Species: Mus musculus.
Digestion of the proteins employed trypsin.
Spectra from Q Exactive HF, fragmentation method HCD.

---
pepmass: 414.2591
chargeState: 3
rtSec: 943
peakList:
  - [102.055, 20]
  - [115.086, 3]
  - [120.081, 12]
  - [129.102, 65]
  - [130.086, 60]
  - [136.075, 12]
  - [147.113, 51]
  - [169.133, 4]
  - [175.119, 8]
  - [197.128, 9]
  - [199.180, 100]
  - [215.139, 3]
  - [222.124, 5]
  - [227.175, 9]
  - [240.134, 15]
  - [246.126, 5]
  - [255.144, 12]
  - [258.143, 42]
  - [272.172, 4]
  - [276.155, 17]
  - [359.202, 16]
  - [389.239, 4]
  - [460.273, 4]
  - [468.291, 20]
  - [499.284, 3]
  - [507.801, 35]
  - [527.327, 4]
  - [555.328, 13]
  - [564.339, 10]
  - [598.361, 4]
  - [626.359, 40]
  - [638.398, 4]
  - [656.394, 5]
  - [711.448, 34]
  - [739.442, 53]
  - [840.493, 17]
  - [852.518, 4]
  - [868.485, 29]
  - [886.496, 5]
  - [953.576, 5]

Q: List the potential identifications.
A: {"LITTRPVALEK": "99%"}

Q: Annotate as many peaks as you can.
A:
147.113,y1
276.155,y2
389.239,y3
460.273,y4
656.394,y6
507.801,y9(2+)
564.339,y10(2+)
227.175,b2
852.518,b8
129.102,y1-H2O
130.086,y1-NH3
258.143,y2-H2O
638.398,y6-H2O
499.284,y9-NH3(2+)
555.328,y10-H2O(2+)
199.180,a2
169.133,int PV-CO
197.128,int PV
215.139,int IT
359.202,int TTR
102.055,Imm-E